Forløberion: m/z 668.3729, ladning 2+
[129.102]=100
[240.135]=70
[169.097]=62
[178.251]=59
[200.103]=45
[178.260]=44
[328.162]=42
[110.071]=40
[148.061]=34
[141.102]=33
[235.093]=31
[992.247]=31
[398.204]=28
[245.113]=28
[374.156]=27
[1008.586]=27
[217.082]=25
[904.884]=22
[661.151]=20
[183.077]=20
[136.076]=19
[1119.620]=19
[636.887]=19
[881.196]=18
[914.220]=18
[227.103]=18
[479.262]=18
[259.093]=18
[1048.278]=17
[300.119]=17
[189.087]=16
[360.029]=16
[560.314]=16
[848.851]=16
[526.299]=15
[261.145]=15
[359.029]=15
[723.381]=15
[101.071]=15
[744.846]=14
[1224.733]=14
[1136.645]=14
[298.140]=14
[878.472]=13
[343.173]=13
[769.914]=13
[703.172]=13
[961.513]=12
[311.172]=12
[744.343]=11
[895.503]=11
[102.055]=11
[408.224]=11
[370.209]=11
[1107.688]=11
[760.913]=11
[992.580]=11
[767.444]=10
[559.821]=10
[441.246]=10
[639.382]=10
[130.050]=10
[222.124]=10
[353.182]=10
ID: AQQLQQLKHLE [0.99]
Formula: C58H98N18O18
Mass error: +0.4 ppm
Explained intensity: 31%
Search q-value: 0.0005
Protein: Retinitis pigmentosa 9 protein (RP9, Q8TA86)
Species: Homo sapiens
Residues the ladder does not order: A1-Q2
Fragment matches:
[129.102]=100 [none]
[240.135]=70 [none]
[169.097]=62 [none]
[178.251]=59 [none]
[200.103]=45 [b_2]
[178.260]=44 [none]
[328.162]=42 [b_3]
[110.071]=40 [imm. H]
[148.061]=34 [y_1]
[141.102]=33 [none]
[235.093]=31 [none]
[992.247]=31 [none]
[398.204]=28 [y_3]
[245.113]=28 [none]
[374.156]=27 [none]
[1008.586]=27 [y_8]
[217.082]=25 [none]
[904.884]=22 [none]
[661.151]=20 [none]
[183.077]=20 [b_2-NH3]
[136.076]=19 [none]
[1119.620]=19 [y_9-NH3]
[636.887]=19 [none]
[881.196]=18 [none]
[914.220]=18 [none]
[227.103]=18 [none]
[479.262]=18 [none]
[259.093]=18 [none]
[1048.278]=17 [none]
[300.119]=17 [none]
[189.087]=16 [none]
[360.029]=16 [none]
[560.314]=16 [y_9-NH3++]
[848.851]=16 [none]
[526.299]=15 [y_4]
[261.145]=15 [y_2]
[359.029]=15 [none]
[723.381]=15 [none]
[101.071]=15 [imm. Q]
[744.846]=14 [none]
[1224.733]=14 [none]
[1136.645]=14 [y_9]
[298.140]=14 [none]
[878.472]=13 [y_7-NH3]
[343.173]=13 [none]
[769.914]=13 [none]
[703.172]=13 [none]
[961.513]=12 [none]
[311.172]=12 [none]
[744.343]=11 [none]
[895.503]=11 [y_7]
[102.055]=11 [imm. E]
[408.224]=11 [none]
[370.209]=11 [int(QQL)]
[1107.688]=11 [none]
[760.913]=11 [none]
[992.580]=11 [none]
[767.444]=10 [y_6]
[559.821]=10 [y_9-H2O++]
[441.246]=10 [b_4]
[639.382]=10 [y_5]
[130.050]=10 [y_1-H2O]
[222.124]=10 [none]
[353.182]=10 [none]

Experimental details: In terms of species, the sample is from Homo sapiens. Conditions of this sample: material: cell lysate affinity pull-down; extract: anti-HA pull-down. The peptides come from proteins digested with Glu-C. Recorded with HCD fragmentation (instrument: Orbitrap Fusion Lumos).